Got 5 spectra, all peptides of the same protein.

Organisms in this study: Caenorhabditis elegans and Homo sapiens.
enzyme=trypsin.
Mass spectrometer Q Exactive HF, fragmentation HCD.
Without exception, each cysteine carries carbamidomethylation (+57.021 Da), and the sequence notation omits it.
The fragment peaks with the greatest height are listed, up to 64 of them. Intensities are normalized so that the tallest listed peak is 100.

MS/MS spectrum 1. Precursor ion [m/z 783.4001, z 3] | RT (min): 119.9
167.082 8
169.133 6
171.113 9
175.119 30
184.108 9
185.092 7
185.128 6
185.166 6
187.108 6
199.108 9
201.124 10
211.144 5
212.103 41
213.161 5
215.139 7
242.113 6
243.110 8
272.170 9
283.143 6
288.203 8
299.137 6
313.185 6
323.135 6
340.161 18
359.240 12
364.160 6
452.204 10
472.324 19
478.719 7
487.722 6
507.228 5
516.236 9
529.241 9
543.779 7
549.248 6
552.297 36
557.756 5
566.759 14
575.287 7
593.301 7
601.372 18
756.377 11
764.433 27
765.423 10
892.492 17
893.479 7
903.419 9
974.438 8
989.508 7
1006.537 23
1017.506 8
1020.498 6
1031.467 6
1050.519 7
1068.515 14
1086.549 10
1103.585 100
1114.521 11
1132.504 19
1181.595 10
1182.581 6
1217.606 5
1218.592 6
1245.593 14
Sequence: TPGSLHYM[Oxidation]ATGIPNQYEIALR
Certainty: 98%
Fragment assignments: 175.119 (y1), 288.203 (y2), 359.240 (y3), 472.324 (y4), 601.372 (y5), 764.433 (y6), 892.492 (y7), 1006.537 (y8), 1103.585 (y9), 552.297 (y9 2+), 199.108 (b2), 593.301 (b6), 756.377 (b7), 903.419 (b8), 452.204 (b8 2+), 974.438 (b9), 487.722 (b9 2+), 1132.504 (b11), 566.759 (b11 2+), 1245.593 (b12), 989.508 (y8-NH3), 1086.549 (y9-NH3), 543.779 (y9-NH3 2+), 575.287 (b6-H2O), 478.719 (b9-H2O 2+), 529.241 (b10-H2O 2+), 1068.515 (b11-CH4SO), 557.756 (b11-H2O 2+), 1181.595 (b12-CH4SO), 171.113 (a2), 1217.606 (a12), 184.108 (internal PN-CO), 185.128 (internal IA), 201.124 (internal SL), 211.144 (internal IP), 212.103 (internal PN), 242.113 (internal PGS), 243.110 (internal NQ), 340.161 (internal PNQ)

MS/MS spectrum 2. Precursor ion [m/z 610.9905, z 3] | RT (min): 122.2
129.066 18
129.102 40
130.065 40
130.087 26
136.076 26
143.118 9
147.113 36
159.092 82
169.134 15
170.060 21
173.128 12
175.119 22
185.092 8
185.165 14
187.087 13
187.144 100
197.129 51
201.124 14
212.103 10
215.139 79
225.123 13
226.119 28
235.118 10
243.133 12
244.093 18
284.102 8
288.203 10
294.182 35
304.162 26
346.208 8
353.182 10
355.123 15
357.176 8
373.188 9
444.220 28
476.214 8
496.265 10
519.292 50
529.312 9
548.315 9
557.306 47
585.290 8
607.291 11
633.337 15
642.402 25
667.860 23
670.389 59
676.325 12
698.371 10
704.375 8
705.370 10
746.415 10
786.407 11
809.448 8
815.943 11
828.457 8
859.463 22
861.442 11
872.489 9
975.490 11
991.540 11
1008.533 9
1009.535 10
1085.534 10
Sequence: GRTEIIWNDLNPQFK
Certainty: 99%
Fragment assignments: 147.113 (y1), 294.182 (y2), 519.292 (y4), 633.337 (y5), 746.415 (y6), 861.442 (y7), 975.490 (y8), 444.220 (b4), 557.306 (b5), 670.389 (b6), 1085.534 (b9), 705.370 (b12 2+), 129.102 (y1-H2O), 130.087 (y1-NH3), 529.312 (a5), 373.188 (internal PQF), 159.092 (immonium W)

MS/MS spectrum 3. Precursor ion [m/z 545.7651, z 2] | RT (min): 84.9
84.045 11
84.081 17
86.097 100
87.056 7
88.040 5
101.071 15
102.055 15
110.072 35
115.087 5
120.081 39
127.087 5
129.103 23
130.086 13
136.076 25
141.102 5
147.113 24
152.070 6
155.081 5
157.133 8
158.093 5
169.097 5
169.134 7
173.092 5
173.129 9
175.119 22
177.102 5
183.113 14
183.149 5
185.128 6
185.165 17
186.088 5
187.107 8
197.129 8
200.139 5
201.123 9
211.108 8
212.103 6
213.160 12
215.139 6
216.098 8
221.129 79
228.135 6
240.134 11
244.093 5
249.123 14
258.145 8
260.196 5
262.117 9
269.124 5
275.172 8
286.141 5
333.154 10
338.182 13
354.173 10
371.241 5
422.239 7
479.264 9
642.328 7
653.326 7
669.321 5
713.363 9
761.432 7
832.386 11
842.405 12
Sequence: TFEAYGFGAK
Certainty: 99%
Fragment assignments: 147.113 (y1), 275.172 (y3), 422.239 (y4), 479.264 (y5), 240.134 (y5 2+), 642.328 (y6), 713.363 (y7), 842.405 (y8), 249.123 (b2), 129.103 (y1-H2O), 130.086 (y1-NH3), 200.139 (y2-H2O), 201.123 (y2-NH3), 258.145 (y3-NH3), 221.129 (a2), 262.117 (internal GFG), 333.154 (internal GFGA), 84.045 (immonium E-H2O), 84.081 (immonium K-NH3), 102.055 (immonium E), 120.081 (immonium F), 136.076 (immonium Y)

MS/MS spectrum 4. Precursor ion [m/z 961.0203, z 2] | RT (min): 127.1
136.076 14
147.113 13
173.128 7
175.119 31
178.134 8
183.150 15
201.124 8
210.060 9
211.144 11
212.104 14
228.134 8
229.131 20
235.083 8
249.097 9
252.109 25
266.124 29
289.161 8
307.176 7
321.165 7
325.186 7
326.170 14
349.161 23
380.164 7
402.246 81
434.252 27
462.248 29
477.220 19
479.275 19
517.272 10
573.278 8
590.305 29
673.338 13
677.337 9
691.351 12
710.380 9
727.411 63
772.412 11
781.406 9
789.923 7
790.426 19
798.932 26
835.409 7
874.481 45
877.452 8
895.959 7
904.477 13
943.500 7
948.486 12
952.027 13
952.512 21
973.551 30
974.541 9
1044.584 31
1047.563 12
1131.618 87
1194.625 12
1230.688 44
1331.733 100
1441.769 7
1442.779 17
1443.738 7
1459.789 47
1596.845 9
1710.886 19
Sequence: LPNHQTVSAVFPLDLNR
Certainty: 99%
Fragment assignments: 175.119 (y1), 289.161 (y2), 402.246 (y3), 517.272 (y4), 727.411 (y6), 874.481 (y7), 973.551 (y8), 1044.584 (y9), 1131.618 (y10), 1230.688 (y11), 1331.733 (y12), 1459.789 (y13), 1596.845 (y14), 798.932 (y14 2+), 1710.886 (y15), 904.477 (y16 2+), 211.144 (b2), 325.186 (b3), 462.248 (b4), 590.305 (b5), 691.351 (b6), 790.426 (b7), 877.452 (b8), 948.486 (b9), 1047.563 (b10), 1194.625 (b11), 710.380 (y6-NH3), 1441.769 (y13-H2O), 1442.779 (y13-NH3), 789.923 (y14-H2O 2+), 895.959 (y16-NH3 2+), 307.176 (b3-H2O), 573.278 (b5-NH3), 673.338 (b6-H2O), 772.412 (b7-H2O), 183.150 (a2), 434.252 (a4), 952.027 (precursor-H2O 2+), 952.512 (precursor-NH3 2+), 173.128 (internal TV-CO), 201.124 (internal TV), 212.104 (internal PN), 228.134 (internal LN), 252.109 (internal NH), 266.124 (internal HQ), 326.170 (internal PLD), 349.161 (internal PNH), 477.220 (internal PNHQ), 677.337 (internal PNHQTV)

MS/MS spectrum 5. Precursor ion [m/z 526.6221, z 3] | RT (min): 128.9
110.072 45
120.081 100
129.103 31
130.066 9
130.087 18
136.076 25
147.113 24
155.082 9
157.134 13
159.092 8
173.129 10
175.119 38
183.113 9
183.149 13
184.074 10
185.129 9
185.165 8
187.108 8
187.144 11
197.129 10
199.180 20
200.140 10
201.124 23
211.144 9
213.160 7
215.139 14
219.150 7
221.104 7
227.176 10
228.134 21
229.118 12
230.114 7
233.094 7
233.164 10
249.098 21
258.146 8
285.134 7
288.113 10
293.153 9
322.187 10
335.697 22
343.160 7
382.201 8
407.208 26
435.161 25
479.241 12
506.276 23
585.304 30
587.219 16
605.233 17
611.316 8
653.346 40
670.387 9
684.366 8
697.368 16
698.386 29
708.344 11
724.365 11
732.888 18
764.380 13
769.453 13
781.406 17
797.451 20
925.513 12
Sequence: IAERDIVQFVTMR
Certainty: 99%
Fragment assignments: 175.119 (y1), 407.208 (y3), 506.276 (y4), 653.346 (y5), 781.406 (y6), 697.368 (y11 2+), 732.888 (y12 2+), 185.129 (b2), 585.304 (b5), 293.153 (b5 2+), 698.386 (b6), 797.451 (b7), 925.513 (b8), 764.380 (y6-NH3), 382.201 (y6-H2O 2+), 157.134 (a2), 670.387 (a6), 173.129 (internal VT-CO), 183.113 (internal VT-H2O), 185.165 (internal IV-CO), 200.140 (internal VQ-CO), 201.124 (internal VT), 213.160 (internal IV), 228.134 (internal VQ), 229.118 (internal DI), 120.081 (immonium F)

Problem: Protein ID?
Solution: Nicotinic receptor-associated protein 1 (gem-4, Q22422, Caenorhabditis elegans).

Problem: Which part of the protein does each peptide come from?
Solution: GRTEIIWNDLNPQFK (71-85), TPGSLHYMATGIPNQYEIALR (346-366), TFEAYGFGAK (380-389), LPNHQTVSAVFPLDLNR (390-406), IAERDIVQFVTMR (517-529).

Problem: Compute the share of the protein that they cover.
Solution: Residue count: 76 covered of 625 total (12%).